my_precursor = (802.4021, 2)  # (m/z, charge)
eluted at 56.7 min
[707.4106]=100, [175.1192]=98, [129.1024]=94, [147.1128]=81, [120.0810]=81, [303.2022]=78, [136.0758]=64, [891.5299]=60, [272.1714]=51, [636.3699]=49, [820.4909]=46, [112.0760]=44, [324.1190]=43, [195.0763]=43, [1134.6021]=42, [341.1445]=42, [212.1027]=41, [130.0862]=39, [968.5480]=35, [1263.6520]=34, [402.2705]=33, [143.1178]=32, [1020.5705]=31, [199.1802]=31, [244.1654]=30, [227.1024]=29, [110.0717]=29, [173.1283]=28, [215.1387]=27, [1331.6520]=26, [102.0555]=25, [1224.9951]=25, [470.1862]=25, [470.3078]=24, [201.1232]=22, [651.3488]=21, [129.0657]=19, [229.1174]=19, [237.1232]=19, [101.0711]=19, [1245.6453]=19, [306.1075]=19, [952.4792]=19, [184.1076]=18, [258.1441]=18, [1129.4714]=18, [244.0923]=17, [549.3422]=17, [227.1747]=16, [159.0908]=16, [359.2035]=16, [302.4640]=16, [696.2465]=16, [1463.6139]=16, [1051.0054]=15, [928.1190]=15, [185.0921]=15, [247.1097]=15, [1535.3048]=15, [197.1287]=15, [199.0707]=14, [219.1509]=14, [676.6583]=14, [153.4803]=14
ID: NPEENEAIASFVK[Formyl]K - 90%
Mods: formylation on K13 | Elemental formula: C70H110N18O25 | Precursor mass error: +0.4 ppm | Intensity explained: 53% | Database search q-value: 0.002
Annotation:
102.06,imm E
120.08,imm F
129.10,y1-H2O
130.09,y1-NH3
147.11,y1
184.11,a2
195.08,b2-NH3
212.10,b2
227.10,internal-PE
244.09,internal-EN
303.20,y2
324.12,b3-NH3
341.14,b3
402.27,y3
470.19,b4
549.34,y4
636.37,y5
696.25,b6-NH3
707.41,y6
820.49,y7
891.53,y8
1020.57,y9
1134.60,y10
1245.65,y11-H2O
1263.65,y11

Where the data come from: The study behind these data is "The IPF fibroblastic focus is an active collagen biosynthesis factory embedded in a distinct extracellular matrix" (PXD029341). The sample was prepared from Homo sapiens. The sample: material: lung tissue, laser capture microdissected; clinical group: non-fibrotic control. Digestion was done with trypsin. The instrument in this experiment was Q Exactive HF; ions were fragmented by HCD.